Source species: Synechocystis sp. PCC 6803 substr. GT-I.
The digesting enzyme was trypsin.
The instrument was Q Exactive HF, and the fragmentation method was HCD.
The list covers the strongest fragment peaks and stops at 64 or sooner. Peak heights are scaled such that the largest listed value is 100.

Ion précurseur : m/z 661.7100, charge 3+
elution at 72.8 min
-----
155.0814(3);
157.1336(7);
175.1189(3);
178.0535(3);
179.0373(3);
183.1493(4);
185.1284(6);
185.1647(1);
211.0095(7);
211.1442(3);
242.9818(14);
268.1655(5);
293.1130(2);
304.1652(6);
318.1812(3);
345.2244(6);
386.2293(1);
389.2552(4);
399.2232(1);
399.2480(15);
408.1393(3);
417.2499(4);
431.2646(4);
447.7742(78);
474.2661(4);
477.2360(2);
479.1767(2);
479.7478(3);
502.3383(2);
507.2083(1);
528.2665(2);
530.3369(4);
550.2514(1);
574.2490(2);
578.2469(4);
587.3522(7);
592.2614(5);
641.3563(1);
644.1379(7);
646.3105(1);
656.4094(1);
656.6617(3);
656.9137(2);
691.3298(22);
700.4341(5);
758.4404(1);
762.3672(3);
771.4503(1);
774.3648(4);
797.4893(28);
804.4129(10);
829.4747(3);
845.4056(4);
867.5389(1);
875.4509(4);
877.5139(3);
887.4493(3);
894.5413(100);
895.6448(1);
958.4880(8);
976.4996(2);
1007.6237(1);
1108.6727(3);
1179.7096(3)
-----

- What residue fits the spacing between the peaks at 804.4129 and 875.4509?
  A residue mass of 71.0371, that of alanine (A), matches the observed gap of 71.0380.

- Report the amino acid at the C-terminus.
  R, that is, arginine.

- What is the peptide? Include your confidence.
  1. LAYEDVIATIPPLIEGLR (prob. 0.99)

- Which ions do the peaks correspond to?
  y1 at 175.1189, y3 at 345.2244, y4 at 474.2661, y5 at 587.3522, y6 at 700.4341, y7 at 797.4893, y7^2+ at 399.2480, y8 at 894.5413, y8^2+ at 447.7742, y9 at 1007.6237, y10 at 1108.6727, y11 at 1179.7096, b2 at 185.1284, b4 at 477.2360, b5 at 592.2614, b6 at 691.3298, b7 at 804.4129, b8 at 875.4509, b9 at 976.4996, y8-NH3 at 877.5139, b5-H2O at 574.2490, b9-H2O at 958.4880, a2 at 157.1336, int(IP-CO) at 183.1493, int(IP) at 211.1442, int(YE) at 293.1130, int(DVIA) at 399.2232, int(YED) at 408.1393, int(AYED) at 479.1767, int(YEDV) at 507.2083

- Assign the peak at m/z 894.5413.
  Peak at m/z 894.5413, assigned y8: the last 8 residues (PPLIEGLR), charge 1+.

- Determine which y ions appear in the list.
  y1, y3, y4, y5, y6, y7, y8, y9, y10 and y11.

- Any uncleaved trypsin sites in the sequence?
  Zero.